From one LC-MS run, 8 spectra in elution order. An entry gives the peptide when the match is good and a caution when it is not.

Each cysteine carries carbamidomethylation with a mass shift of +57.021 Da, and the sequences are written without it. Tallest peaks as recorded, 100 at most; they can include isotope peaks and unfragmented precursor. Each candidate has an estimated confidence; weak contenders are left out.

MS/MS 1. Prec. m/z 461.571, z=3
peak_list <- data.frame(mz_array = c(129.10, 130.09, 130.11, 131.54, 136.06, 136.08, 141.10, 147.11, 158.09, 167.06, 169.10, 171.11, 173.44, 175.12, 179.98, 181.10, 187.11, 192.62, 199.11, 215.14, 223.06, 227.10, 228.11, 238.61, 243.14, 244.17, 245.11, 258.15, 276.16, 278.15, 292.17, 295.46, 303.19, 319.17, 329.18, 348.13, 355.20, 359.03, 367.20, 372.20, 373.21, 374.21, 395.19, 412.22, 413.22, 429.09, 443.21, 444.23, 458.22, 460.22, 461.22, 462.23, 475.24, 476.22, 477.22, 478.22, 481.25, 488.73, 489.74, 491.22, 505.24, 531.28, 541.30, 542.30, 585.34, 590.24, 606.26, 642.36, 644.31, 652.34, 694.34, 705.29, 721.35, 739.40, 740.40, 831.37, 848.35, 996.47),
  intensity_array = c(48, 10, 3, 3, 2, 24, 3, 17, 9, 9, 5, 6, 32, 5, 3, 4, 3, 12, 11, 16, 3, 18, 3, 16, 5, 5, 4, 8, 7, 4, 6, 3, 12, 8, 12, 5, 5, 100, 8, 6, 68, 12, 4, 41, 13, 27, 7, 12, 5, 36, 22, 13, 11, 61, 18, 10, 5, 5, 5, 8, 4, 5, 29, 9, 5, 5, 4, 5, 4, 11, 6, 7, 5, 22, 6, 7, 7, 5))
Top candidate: KEAM[Oxidation]PAPTPAPEK, 75%
Fragment assignments: 147.11 -> y1+, 276.16 -> y2+, 373.21 -> y3+, 187.11 -> y3++, 541.30 -> y5+, 642.36 -> y6+, 739.40 -> y7+, 258.15 -> b2+, 329.18 -> b3+, 476.22 -> b4+, 238.61 -> b4++, 644.31 -> b6+, 129.10 -> y1-H2O+, 130.09 -> y1-NH3+, 355.20 -> y3-H2O+, 412.22 -> b4-CH4SO+, 458.22 -> b4-H2O+, 130.11 -> y1-H2O+ isotope, 374.21 -> y3+ isotope, 413.22 -> b4-CH4SO+ isotope, 477.22 -> b4+ isotope, 740.40 -> y7+ isotope

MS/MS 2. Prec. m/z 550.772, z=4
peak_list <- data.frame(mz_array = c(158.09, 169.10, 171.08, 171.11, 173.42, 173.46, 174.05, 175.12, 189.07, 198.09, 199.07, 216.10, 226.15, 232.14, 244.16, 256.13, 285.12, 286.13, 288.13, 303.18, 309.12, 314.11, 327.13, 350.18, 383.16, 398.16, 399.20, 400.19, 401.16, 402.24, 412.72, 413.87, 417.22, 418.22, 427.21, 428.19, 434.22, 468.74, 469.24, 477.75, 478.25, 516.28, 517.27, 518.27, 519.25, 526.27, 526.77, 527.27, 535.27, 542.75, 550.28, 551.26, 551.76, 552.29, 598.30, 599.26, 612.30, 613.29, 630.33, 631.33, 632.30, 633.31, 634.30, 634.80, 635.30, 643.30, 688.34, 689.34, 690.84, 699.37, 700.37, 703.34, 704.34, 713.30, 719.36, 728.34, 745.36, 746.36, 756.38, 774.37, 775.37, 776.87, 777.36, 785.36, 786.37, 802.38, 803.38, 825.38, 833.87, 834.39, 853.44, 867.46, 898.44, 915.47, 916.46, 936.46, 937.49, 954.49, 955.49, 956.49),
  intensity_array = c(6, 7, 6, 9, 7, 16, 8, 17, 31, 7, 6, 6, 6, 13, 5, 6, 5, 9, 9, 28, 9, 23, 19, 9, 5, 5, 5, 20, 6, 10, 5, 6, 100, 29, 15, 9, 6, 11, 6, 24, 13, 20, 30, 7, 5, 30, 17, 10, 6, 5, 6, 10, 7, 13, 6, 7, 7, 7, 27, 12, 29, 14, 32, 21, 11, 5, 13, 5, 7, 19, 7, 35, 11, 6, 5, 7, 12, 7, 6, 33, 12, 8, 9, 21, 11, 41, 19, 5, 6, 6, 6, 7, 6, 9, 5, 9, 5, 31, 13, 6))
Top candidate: unidentified

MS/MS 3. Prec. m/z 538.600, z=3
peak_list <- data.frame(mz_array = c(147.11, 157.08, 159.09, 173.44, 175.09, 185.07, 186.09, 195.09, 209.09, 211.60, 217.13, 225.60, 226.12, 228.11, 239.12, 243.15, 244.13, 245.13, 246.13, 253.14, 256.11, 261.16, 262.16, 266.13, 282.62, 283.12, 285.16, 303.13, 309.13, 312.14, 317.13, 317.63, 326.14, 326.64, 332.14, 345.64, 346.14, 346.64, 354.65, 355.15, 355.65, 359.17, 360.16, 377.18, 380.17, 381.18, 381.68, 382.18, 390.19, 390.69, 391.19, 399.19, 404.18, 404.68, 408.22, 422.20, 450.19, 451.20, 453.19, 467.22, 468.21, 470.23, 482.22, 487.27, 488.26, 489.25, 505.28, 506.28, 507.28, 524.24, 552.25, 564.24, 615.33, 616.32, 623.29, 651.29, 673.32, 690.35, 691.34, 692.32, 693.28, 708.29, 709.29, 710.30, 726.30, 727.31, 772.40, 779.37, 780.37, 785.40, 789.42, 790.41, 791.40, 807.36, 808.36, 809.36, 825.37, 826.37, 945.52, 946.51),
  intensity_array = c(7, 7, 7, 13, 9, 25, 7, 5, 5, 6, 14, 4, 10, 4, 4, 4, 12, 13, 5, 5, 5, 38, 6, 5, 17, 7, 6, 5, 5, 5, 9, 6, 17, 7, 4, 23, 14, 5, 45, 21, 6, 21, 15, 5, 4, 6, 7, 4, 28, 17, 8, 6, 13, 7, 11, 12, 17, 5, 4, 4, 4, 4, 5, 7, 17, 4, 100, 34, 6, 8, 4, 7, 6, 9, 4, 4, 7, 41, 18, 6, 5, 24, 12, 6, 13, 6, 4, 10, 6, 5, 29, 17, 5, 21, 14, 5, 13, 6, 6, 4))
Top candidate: W[Oxidation]AGHNSGVVGQPFNK, 45%; else WAGH[Oxidation]NSGVVGQPFNK, 10%
The doubt is over which residue is modified.
Fragment assignments for the leading candidate: 147.11 -> y1+, 261.16 -> y2+, 408.22 -> y3+, 505.28 -> y4+, 253.14 -> y4++, 690.35 -> y6+, 789.42 -> y7+, 945.52 -> y9+, 726.30 -> b7+, 825.37 -> b8+, 243.15 -> y2-H2O+, 244.13 -> y2-NH3+, 487.27 -> y4-H2O+, 488.26 -> y4-NH3+, 616.32 -> y5-NH3+, 673.32 -> y6-NH3+, 772.40 -> y7-NH3+, 256.11 -> b2-H2O+, 450.19 -> b4-H2O+, 225.60 -> b4-H2O++, 564.24 -> b5-H2O+, 282.62 -> b5-H2O++, 326.14 -> b6-H2O++, 708.29 -> b7-H2O+, 354.65 -> b7-H2O++, 807.36 -> b8-H2O+, 404.18 -> b8-H2O++, 482.22 -> b10-H2O++, 175.09 -> a1+, 246.13 -> a2+, 195.09 -> int GH, 217.13 -> int PF-CO, 226.12 -> int QP, 245.13 -> int PF, 266.13 -> int AGH, 285.16 -> int VGQ, 309.13 -> int GHN, 359.17 -> int PFN, 159.09 -> immonium W, 262.16 -> y2+ isotope, 283.12 -> b5-H2O++ isotope, 326.64 -> b6-H2O++ isotope, 355.15 -> b7-H2O++ isotope, 355.65 -> b7-H2O++ 2nd isotope, 404.68 -> b8-H2O++ isotope, 451.20 -> b4-H2O+ isotope, 506.28 -> y4+ isotope, 709.29 -> b7-H2O+ isotope, 710.30 -> b7-H2O+ 2nd isotope, 727.31 -> b7+ isotope, 808.36 -> b8-H2O+ isotope, 809.36 -> b8-H2O+ 2nd isotope, 826.37 -> b8+ isotope

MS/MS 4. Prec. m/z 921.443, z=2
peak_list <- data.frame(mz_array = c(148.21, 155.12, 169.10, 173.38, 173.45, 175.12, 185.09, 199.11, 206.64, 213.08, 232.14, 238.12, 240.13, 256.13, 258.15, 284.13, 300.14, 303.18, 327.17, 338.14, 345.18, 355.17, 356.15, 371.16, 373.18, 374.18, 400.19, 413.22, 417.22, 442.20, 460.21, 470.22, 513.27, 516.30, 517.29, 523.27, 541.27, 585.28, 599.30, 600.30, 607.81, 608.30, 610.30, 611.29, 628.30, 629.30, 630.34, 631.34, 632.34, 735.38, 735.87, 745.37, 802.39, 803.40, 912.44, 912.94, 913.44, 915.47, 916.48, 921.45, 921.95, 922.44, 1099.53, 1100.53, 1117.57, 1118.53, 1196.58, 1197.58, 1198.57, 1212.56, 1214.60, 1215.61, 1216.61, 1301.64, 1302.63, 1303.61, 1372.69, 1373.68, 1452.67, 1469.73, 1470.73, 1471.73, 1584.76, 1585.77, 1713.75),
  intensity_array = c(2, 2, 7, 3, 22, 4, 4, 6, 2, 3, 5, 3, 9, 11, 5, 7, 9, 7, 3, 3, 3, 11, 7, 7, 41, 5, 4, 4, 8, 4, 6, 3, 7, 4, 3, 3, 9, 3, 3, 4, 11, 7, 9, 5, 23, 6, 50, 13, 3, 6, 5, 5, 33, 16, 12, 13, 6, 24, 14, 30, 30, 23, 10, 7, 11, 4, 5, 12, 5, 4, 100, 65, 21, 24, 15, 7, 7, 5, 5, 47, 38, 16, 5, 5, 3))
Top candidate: KEDPASPW[Oxidation]LGDNVNAGR, 75%
Fragment assignments: 175.12 -> y1+, 232.14 -> y2+, 303.18 -> y3+, 417.22 -> y4+, 516.30 -> y5+, 630.34 -> y6+, 745.37 -> y7+, 802.39 -> y8+, 915.47 -> y9+, 1117.57 -> y10+, 1214.60 -> y11+, 607.81 -> y11++, 1301.64 -> y12+, 1372.69 -> y13+, 1469.73 -> y14+, 735.38 -> y14++, 1584.76 -> y15+, 258.15 -> b2+, 373.18 -> b3+, 470.22 -> b4+, 541.27 -> b5+, 628.30 -> b6+, 1212.56 -> b11+, 400.19 -> y4-NH3+, 1099.53 -> y10-H2O+, 1196.58 -> y11-H2O+, 1197.58 -> y11-NH3+, 240.13 -> b2-H2O+, 355.17 -> b3-H2O+, 356.15 -> b3-NH3+, 610.30 -> b6-H2O+, 345.18 -> a3+, 513.27 -> a5+, 912.44 -> precursor-H2O++, 921.45 -> precursor++, 169.10 -> int PA, 185.09 -> int SP, 238.12 -> int PAS-H2O, 256.13 -> int PAS, 284.13 -> int DPA, 300.14 -> int PW[Oxidation], 371.16 -> int DPAS, 374.18 -> b3+ isotope, 608.30 -> y11++ isotope, 629.30 -> b6+ isotope, 631.34 -> y6+ isotope, 632.34 -> y6+ 2nd isotope, 803.40 -> y8+ isotope, 912.94 -> precursor-H2O++ isotope, 916.48 -> y9+ isotope, 921.95 -> precursor++ isotope, 1198.57 -> y11-NH3+ isotope, 1215.61 -> y11+ isotope, 1216.61 -> y11+ 2nd isotope, 1302.63 -> y12+ isotope, 1470.73 -> y14+ isotope, 1471.73 -> y14+ 2nd isotope, 1585.77 -> y15+ isotope

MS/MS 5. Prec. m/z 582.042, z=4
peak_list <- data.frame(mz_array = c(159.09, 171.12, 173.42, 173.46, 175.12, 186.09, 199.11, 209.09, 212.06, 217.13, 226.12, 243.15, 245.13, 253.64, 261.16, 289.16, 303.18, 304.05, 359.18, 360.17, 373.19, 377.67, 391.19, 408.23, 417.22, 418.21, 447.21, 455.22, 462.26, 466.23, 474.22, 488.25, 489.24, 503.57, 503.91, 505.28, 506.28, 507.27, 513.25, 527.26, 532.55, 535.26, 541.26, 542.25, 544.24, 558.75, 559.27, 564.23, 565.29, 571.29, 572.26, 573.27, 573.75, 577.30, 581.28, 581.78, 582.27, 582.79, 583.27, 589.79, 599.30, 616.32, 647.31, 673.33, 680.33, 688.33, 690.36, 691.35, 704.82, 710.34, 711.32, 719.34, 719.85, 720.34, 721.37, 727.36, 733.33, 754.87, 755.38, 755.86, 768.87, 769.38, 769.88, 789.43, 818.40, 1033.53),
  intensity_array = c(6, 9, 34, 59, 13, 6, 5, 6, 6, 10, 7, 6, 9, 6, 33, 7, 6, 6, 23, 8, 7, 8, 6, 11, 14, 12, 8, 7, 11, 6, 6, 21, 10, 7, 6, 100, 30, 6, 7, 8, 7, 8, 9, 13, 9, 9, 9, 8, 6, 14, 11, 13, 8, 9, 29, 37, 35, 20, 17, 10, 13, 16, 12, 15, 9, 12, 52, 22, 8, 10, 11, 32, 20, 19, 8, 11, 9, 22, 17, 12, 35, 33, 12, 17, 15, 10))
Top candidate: LGYQHKWAGHN[Deamidated]SGVVGQPFNK, 75%
Fragment assignments: 261.16 -> y2+, 408.23 -> y3+, 505.28 -> y4+, 690.36 -> y6+, 789.43 -> y7+, 171.12 -> b2+, 599.30 -> b5+, 589.79 -> b10++, 647.31 -> b11++, 719.34 -> b13++, 768.87 -> b14++, 818.40 -> b15++, 243.15 -> y2-H2O+, 391.19 -> y3-NH3+, 488.25 -> y4-NH3+, 616.32 -> y5-NH3+, 673.33 -> y6-NH3+, 565.29 -> y11-H2O++, 710.34 -> b13-H2O++, 359.18 -> int PFN, 159.09 -> immonium W, 506.28 -> y4+ isotope, 769.38 -> b14++ isotope

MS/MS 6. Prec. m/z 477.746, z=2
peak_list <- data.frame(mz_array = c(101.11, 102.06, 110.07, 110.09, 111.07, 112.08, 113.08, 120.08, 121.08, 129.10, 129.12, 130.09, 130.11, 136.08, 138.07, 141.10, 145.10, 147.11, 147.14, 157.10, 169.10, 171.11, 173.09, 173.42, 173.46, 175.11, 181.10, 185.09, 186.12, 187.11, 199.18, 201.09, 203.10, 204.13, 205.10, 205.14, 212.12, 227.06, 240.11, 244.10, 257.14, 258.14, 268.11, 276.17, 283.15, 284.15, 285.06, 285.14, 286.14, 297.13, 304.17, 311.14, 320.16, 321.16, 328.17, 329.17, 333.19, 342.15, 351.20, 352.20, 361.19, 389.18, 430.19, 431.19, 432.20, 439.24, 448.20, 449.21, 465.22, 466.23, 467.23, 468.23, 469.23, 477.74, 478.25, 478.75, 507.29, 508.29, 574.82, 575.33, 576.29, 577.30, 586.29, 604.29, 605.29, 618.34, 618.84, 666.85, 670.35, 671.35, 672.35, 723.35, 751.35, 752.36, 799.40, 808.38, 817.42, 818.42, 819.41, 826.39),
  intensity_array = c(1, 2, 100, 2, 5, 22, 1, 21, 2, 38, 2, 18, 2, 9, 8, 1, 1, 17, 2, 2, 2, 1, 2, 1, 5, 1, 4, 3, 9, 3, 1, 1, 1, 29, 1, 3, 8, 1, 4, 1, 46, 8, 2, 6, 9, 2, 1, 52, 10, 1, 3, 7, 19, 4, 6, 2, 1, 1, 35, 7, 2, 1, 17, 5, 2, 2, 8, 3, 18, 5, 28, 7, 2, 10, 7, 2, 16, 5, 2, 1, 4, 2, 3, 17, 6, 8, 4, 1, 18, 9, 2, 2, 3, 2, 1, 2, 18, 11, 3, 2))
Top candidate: HFYK[Formyl]FGK, 90%
Theoretical neutral mass: 953.4759 Da; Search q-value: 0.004; Protein: Major outer membrane protein (HMPREF0397_1003, D5RCR8); Protein's organism: Fusobacterium nucleatum
Fragment assignments: 147.11 -> y1+, 204.13 -> y2+, 351.20 -> y3+, 507.29 -> y4+, 670.35 -> y5+, 817.42 -> y6+, 285.14 -> b2+, 448.20 -> b3+, 604.29 -> b4+, 751.35 -> b5+, 808.38 -> b6+, 129.10 -> y1-H2O+, 130.09 -> y1-NH3+, 186.12 -> y2-H2O+, 187.11 -> y2-NH3+, 333.19 -> y3-H2O+, 430.19 -> b3-H2O+, 257.14 -> a2+, 576.29 -> a4+, 477.74 -> precursor++, 205.10 -> int FG, 276.17 -> int K[Formyl]F-CO, 283.15 -> int FY-CO, 304.17 -> int K[Formyl]F, 311.14 -> int FY, 320.16 -> int YK[Formyl], 361.19 -> int K[Formyl]FG, 467.23 -> int FYK[Formyl], 101.11 -> immonium K, 110.07 -> immonium H, 120.08 -> immonium F, 136.08 -> immonium Y, 111.07 -> immonium H isotope, 121.08 -> immonium F isotope, 130.11 -> y1-H2O+ isotope, 205.14 -> y2+ isotope, 258.14 -> a2+ isotope, 284.15 -> int FY-CO isotope, 286.14 -> b2+ isotope, 321.16 -> int YK[Formyl] isotope, 352.20 -> y3+ isotope, 431.19 -> b3-H2O+ isotope, 432.20 -> b3-H2O+ 2nd isotope, 468.23 -> int FYK[Formyl] isotope, 469.23 -> int FYK[Formyl] 2nd isotope, 478.25 -> precursor++ isotope, 478.75 -> precursor++ 2nd isotope, 508.29 -> y4+ isotope, 605.29 -> b4+ isotope, 671.35 -> y5+ isotope, 672.35 -> y5+ 2nd isotope, 752.36 -> b5+ isotope, 818.42 -> y6+ isotope

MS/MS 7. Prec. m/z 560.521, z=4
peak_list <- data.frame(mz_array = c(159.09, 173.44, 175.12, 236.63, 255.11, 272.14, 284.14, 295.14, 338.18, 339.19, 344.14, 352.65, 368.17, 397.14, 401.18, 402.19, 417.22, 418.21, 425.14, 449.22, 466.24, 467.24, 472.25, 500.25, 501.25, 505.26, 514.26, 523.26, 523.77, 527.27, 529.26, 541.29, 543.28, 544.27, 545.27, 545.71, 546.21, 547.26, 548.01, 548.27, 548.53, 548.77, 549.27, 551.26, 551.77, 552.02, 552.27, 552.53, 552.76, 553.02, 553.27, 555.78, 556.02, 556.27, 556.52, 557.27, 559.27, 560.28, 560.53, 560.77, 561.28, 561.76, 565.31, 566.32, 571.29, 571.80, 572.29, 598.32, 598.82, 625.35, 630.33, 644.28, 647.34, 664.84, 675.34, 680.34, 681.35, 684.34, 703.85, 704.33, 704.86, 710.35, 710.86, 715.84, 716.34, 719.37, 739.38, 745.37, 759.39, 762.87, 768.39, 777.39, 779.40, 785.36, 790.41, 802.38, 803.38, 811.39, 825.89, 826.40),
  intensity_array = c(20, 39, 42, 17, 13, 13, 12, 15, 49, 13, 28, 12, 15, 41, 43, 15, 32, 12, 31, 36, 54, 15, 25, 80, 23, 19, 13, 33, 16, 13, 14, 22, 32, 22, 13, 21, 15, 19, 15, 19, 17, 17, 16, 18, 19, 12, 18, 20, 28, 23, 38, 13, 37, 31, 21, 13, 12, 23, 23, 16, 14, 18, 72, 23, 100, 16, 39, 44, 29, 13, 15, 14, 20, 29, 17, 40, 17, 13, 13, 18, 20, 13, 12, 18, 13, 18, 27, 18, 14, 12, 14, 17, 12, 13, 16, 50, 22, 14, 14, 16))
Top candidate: DREVAPAWRPNGSVDVQYR and an aluminium ion in place of three protons (+23.958 Da), position not fixed by the fragments, 90%
Protein: Major outer membrane protein (HMPREF0397_1003, D5RCR8); Protein's organism: Fusobacterium nucleatum
Fragment assignments: 175.12 -> y1+, 338.18 -> y2+, 466.24 -> y3+, 565.31 -> y4+, 352.65 -> y5++, 272.14 -> b2+, 401.18 -> b3+, 500.25 -> b4+, 571.29 -> b5+, 739.38 -> b7+, 541.29 -> b9++, 675.34 -> b12++, 768.39 -> b14++, 449.22 -> y3-NH3+, 344.14 -> y5-NH3++, 785.36 -> y6-H2O+, 825.89 -> y14-H2O++, 255.11 -> b2-NH3+, 710.35 -> b13-NH3++, 759.39 -> b14-H2O++, 472.25 -> a4+, 556.02 -> precursor-H2O++++, 556.27 -> precursor-NH3++++, 560.53 -> precursor++++, 159.09 -> immonium W, 339.19 -> y2+ isotope, 402.19 -> b3+ isotope, 467.24 -> y3+ isotope, 501.25 -> b4+ isotope, 556.52 -> precursor-NH3++++ isotope, 560.77 -> precursor++++ isotope, 566.32 -> y4+ isotope, 572.29 -> b5+ isotope

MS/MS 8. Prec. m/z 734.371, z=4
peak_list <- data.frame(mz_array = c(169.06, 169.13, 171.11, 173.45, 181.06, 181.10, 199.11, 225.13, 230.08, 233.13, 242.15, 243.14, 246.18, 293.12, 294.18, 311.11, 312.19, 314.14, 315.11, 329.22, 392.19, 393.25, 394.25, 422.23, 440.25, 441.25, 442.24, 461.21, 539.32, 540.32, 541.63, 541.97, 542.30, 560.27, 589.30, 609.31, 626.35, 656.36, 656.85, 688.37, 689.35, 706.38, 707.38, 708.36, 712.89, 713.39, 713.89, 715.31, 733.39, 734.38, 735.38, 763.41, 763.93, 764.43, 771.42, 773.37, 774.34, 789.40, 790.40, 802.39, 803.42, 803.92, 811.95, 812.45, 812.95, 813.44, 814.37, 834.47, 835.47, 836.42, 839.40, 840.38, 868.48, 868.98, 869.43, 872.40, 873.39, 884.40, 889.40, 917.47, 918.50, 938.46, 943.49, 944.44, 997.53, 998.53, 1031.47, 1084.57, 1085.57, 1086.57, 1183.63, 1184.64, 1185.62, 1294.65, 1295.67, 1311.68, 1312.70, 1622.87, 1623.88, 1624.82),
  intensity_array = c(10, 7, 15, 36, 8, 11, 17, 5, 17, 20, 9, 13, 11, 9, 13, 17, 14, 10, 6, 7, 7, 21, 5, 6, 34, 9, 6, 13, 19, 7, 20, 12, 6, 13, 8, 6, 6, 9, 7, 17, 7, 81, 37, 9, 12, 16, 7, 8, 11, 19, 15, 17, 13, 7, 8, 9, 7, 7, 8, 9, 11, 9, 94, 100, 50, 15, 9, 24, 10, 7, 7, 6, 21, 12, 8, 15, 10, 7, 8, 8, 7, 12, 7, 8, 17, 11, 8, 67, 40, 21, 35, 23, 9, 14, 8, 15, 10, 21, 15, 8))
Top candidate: DHNKYEVYMLPTFQVAYKPTDFVK at M+1, 55%
Fragment assignments: 246.18 -> y2+, 393.25 -> y3+, 609.31 -> y5+, 706.38 -> y6+, 834.47 -> y7+, 997.53 -> y8+, 688.37 -> y6-H2O+, 689.35 -> y6-NH3+, 712.89 -> y12-H2O++, 763.41 -> y13-H2O++, 1622.87 -> y14-H2O+, 811.95 -> y14-H2O++, 868.48 -> y15-H2O++, 1031.47 -> b8-H2O+, 294.18 -> int LPT-H2O, 312.19 -> int LPT, 560.27 -> int PTDFV, 707.38 -> y6+ isotope, 713.39 -> y12-H2O++ isotope, 812.45 -> y14-H2O++ isotope, 812.95 -> y14-H2O++ 2nd isotope, 835.47 -> y7+ isotope, 868.98 -> y15-H2O++ isotope, 998.53 -> y8+ isotope, 1623.88 -> y14-H2O+ isotope

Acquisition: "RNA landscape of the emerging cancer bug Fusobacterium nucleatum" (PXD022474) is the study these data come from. The material is from Fusobacterium nucleatum subsp. nucleatum ATCC 23726. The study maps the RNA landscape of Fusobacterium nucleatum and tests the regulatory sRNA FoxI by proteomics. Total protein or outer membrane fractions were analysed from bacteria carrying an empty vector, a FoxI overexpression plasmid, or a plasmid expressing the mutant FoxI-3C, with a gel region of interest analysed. Enzymatic digestion was performed using trypsin. These are HCD spectra acquired on Orbitrap Fusion.